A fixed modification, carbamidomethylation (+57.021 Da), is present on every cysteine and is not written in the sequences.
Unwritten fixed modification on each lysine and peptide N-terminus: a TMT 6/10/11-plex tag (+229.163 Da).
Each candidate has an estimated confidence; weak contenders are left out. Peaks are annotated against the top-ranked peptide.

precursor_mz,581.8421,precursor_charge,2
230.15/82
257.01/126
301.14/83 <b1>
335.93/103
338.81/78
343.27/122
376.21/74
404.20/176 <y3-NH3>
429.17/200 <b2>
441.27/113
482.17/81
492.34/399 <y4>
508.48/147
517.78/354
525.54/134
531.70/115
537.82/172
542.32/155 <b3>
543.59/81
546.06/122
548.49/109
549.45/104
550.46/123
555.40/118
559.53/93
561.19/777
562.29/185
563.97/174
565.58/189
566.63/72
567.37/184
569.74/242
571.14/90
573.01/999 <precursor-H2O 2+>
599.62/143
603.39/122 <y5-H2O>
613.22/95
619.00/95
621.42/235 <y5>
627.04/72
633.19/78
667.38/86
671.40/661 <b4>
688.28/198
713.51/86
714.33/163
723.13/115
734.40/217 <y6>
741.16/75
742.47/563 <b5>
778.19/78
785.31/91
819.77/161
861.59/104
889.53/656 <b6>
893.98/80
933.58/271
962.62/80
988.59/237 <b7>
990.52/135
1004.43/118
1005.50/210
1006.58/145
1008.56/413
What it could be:
#1 AQIEAFVR (very strong, 99%)
Modifications: only the fixed ones
Elemental formula: C50[13C]4H88N13[15N]O14
Monoisotopic mass: 1161.6709 Da
Explained intensity: 39%
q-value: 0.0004
Protein: DIS3-like exonuclease 1 (DIS3L, Q8TF46)
Position in protein: 255-262
Taxon: Homo sapiens
Residues whose order the peaks leave open: none

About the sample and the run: The analysed material came from Homo sapiens. Recorded for this sample: fraction: 5. Protease for the digest: trypsin. Fragmentation: CID; instrument: Orbitrap Fusion Lumos. Fragments were measured at unit resolution, so match them within 0.5 m/z.